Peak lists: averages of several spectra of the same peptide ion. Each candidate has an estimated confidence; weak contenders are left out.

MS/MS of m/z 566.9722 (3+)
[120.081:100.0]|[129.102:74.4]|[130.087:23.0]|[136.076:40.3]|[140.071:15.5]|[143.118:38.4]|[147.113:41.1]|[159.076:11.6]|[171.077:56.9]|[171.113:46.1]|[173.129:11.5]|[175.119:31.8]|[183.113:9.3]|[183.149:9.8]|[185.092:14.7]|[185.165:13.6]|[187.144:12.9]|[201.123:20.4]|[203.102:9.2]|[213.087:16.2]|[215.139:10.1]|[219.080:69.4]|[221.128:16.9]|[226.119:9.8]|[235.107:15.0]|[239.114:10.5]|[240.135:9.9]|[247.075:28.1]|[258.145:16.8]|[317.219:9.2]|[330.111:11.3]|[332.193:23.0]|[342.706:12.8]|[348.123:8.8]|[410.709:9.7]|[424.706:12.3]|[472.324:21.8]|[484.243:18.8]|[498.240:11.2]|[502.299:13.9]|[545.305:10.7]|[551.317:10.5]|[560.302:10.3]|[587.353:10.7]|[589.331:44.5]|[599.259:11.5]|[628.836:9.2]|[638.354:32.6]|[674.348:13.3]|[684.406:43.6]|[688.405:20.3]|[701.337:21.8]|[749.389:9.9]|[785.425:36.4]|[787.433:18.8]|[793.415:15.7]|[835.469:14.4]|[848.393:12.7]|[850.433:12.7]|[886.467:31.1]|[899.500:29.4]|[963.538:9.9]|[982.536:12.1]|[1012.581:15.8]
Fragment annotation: y1 +R 175.119 | y4 +LLA 472.324 | y5 +D 587.353 | y6 +P 684.406 | y6++ 342.706 | y8 +NT 899.500 | y9 +I 1012.581 | y15++ 793.415 | b2 +LG 171.113 | b3 +S 258.145 | b3-H2O 240.135 | a2 143.118
Candidate: LGSADDKINTPDLLAR
Chance of being right: 0.99
Theoretical neutral mass: 1697.8948 Da; Intensity explained: 21%; Cleavages seen: 9 of 15; Order not shown by the fragments: A4-K7, N9-T10, L13-A15

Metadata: This one is from Escherichia coli. Ions fragmented via HCD.